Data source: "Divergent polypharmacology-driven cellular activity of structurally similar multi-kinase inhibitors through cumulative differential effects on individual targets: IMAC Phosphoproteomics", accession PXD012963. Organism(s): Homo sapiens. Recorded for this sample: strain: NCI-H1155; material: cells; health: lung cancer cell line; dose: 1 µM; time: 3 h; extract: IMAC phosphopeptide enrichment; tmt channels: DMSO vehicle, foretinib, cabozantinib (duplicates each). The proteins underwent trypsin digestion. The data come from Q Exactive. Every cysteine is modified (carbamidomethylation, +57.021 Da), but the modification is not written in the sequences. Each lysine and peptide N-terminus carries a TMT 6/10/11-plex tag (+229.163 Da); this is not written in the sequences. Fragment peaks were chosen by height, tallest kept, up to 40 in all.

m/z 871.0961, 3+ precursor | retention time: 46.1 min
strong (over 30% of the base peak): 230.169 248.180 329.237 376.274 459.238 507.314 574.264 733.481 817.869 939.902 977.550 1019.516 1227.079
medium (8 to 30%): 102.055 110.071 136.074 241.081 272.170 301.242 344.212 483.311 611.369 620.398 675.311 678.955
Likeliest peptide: NDDTPNRQYWDEDLLMK
Confidence in the match: 0.99
Precursor error: -4.8 ppm
Intensity explained: 73%
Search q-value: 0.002
Protein match: Secretogranin-2 (SCG2, P13521)
Location: 576-592
Measured neutral mass: 2610.266 Da
Order taken from the database: P5-D11, E12-D13
Annotation: immonium E = 102.055, immonium Y = 136.074, whole tag = 230.169, b1 = 344.212, y1 = 376.274, b2 = 459.238, y2 = 507.314, b3 = 574.264, y3 = 620.398, b4 = 675.311, y4 = 733.481, b11(2+) = 817.869, b13(2+) = 939.902, y6 = 977.550, y14(2+) = 1019.516